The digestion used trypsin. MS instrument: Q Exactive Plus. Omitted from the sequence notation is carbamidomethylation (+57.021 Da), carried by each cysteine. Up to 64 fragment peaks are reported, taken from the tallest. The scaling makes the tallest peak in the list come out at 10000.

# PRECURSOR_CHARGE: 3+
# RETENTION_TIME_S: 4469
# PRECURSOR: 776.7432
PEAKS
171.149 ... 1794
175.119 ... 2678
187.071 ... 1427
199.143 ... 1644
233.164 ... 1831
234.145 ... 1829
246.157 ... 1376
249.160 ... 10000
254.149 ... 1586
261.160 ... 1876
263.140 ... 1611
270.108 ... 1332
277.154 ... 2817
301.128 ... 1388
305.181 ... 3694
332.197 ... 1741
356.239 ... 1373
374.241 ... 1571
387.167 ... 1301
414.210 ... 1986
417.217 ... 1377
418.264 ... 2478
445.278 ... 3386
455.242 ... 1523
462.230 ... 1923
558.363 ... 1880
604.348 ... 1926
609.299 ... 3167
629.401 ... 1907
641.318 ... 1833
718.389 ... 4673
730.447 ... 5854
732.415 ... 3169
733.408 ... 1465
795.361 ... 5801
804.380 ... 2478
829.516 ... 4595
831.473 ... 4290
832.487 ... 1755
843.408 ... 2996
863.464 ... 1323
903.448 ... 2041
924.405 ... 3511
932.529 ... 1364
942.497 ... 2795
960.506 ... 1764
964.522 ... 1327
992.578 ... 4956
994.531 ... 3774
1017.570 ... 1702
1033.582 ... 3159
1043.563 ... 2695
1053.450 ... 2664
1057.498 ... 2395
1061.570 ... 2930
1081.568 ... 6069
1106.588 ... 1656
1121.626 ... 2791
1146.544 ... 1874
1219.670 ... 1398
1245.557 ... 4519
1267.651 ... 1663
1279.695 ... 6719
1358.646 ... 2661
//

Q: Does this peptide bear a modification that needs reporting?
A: None.

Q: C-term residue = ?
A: K, that is, lysine.

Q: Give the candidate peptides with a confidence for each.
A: AKRPGVYTSTWSYLNWIASK
Assignment confidence: 0.99

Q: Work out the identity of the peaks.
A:
234.145 y(2)+
254.149 internal PGV
305.181 y(3)+
356.239 b(3)+
418.264 y(4)+
604.348 y(5)+
718.389 y(6)+
831.473 y(7)+
994.531 y(8)+
1033.582 a(10)+
1043.563 b(10)-H2O+
1061.570 b(10)+
1081.568 y(9)+
1267.651 y(10)+